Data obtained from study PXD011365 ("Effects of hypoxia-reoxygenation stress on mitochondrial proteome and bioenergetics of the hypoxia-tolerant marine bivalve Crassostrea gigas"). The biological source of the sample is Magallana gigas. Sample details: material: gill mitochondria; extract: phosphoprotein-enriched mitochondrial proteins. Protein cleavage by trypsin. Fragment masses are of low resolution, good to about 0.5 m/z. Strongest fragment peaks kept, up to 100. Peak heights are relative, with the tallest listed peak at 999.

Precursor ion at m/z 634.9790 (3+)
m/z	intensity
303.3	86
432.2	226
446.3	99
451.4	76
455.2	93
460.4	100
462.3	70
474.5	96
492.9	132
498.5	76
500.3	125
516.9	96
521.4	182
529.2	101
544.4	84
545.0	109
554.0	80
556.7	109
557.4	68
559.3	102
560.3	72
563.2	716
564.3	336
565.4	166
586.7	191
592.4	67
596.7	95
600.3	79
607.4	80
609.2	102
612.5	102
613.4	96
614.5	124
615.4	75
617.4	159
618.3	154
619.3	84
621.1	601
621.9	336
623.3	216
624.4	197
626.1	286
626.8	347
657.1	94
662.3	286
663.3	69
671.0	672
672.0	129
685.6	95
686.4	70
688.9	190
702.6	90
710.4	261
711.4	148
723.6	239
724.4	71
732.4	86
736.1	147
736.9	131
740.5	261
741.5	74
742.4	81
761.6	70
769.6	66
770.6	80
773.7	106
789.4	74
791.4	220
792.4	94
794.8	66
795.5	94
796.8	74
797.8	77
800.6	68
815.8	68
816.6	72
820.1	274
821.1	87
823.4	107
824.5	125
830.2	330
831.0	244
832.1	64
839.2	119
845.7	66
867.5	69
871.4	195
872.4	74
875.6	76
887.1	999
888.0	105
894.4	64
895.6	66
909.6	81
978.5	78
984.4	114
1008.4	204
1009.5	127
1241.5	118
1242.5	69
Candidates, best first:
1. LGSELNQELQEVMEQR, 0.99
Modifications: none
Backbone bonds with an ion: 11 of 15
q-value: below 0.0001
Precursor neutral mass: 1901.915 Da
Annotated peaks: 303.3 is y2, 432.2 is y3, 563.2 is y4, 662.3 is y5, 791.4 is y6, 460.4 is y7^2, 516.9 is y8^2, 702.6 is y11^2, 823.4 is y13^2, 895.6 is y15^2, 500.3 is b5, 742.4 is b7, 871.4 is b8, 492.9 is b9^2, 556.7 is b10^2, 1241.5 is b11, 621.1 is b11^2, 671.0 is b12^2, 564.3 is y4 13C, 663.3 is y5 13C, 792.4 is y6 13C, 872.4 is b8 13C, 1242.5 is b11 13C